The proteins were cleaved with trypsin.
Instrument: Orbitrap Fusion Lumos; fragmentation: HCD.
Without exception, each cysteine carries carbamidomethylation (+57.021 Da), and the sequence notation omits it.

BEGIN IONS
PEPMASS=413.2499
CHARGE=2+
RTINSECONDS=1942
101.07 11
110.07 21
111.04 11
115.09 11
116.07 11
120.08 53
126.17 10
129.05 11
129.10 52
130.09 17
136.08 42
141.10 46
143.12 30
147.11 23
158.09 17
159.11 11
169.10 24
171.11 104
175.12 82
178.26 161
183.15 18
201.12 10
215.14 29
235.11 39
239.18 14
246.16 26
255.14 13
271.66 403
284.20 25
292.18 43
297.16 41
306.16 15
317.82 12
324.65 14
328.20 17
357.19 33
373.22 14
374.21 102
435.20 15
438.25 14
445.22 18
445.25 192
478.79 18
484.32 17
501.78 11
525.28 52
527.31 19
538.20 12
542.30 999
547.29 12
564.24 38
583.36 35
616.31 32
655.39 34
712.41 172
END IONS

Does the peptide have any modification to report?
The answer is no.

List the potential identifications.
LGLPAQAR, confident, 99%

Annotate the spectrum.
101.07 (imm Q), 141.10 (PA-28 internal), 143.12 (a(2)), 158.09 (y(1)-17), 169.10 (PA internal), 171.11 (b(2)), 175.12 (y(1)), 246.16 (y(2)), 271.66 (y(5)^2+), 284.20 (b(3)), 297.16 (PAQ internal), 328.20 (y(6)^2+), 357.19 (y(3)-17), 374.21 (y(3)), 445.25 (y(4)), 525.28 (y(5)-17), 542.30 (y(5)), 655.39 (y(6)), 712.41 (y(7))

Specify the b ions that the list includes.
b2 and b3.